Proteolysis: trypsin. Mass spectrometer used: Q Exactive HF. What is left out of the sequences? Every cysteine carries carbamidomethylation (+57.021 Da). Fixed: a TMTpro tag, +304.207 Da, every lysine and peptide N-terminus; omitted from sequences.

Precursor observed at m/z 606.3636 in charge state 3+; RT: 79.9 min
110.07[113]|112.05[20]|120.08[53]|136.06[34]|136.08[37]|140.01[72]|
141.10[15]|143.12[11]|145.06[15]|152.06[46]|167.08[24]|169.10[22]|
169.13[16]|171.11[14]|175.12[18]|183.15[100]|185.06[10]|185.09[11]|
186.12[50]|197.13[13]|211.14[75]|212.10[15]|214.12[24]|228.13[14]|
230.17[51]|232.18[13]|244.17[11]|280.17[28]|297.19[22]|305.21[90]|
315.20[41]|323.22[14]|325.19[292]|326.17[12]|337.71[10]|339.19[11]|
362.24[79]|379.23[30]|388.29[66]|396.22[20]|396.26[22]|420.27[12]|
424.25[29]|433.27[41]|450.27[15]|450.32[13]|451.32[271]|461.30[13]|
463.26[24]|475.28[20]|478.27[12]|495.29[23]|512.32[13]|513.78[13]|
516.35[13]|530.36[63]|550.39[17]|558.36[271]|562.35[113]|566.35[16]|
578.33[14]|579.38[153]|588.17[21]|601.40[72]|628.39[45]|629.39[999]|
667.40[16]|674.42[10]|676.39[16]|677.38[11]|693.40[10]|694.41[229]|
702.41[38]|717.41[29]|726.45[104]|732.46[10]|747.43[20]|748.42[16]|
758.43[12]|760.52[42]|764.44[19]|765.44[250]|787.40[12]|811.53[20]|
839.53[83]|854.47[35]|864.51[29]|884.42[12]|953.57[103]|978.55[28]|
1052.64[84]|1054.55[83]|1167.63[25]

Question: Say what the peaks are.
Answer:
- 451.32: y1 +K
- 579.38: y2 +Q
- 694.41: y3 +D
- 765.44: y4 +A
- 864.51: y5 +V
- 978.55: y6 +N
- 362.24: b1 +G
- 558.36: b3 +PV
- 629.39: b4 +A
- 726.45: b5 +P
- 839.53: b6 +L
- 953.57: b7 +N
- 1052.64: b8 +V
- 562.35: y2-NH3
- 676.39: y3-H2O
- 677.38: y3-NH3
- 339.19: y3-NH3++
- 747.43: y4-H2O
- 748.42: y4-NH3
- 530.36: a3
- 601.40: a4
- 811.53: a6
- 141.10: internal AP-CO
- 143.12: internal VA-CO
- 169.10: internal AP
- 169.13: internal PV-CO
- 171.11: internal VA
- 183.15: internal PL-CO
- 186.12: internal NV-CO
- 197.13: internal PV
- 211.14: internal PL
- 214.12: internal NV
- 228.13: internal LN
- 325.19: internal PLN
- 396.22: internal APLN
- 424.25: internal PLNV
- 495.29: internal PLNVA
- 305.21: cleaved tag

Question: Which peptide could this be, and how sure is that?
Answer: GPVAPLNVADQK
Match probability: 99%